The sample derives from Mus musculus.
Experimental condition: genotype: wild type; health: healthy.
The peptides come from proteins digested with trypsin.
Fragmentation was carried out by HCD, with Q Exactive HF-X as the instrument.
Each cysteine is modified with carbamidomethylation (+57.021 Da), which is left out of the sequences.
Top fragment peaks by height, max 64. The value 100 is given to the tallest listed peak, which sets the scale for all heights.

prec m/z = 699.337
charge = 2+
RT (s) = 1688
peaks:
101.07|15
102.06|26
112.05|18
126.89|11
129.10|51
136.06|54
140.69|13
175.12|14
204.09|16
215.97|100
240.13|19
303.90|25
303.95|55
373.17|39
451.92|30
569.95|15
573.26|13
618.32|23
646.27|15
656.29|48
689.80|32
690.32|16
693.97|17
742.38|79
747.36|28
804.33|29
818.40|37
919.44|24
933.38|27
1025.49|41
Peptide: KEDPADPEVNQR
Certainty: 90%
Modifications: none; Calculated mass: 1396.6583 Da; Intensity explained: 32%; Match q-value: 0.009; Protein: KN motif and ankyrin repeat domain-containing protein 2 (Kank2, Q8BX02); Protein positions: 479-490; Residues the ladder does not order: K1-D3, P4-D6, P7-Q11
Annotation: {"101.07": "immonium Q", "102.06": "immonium E", "175.12": "y1", "240.13": "b2-H2O", "373.17": "b3", "656.29": "b6", "690.32": "precursor-H2O++", "742.38": "y6", "1025.49": "y9"}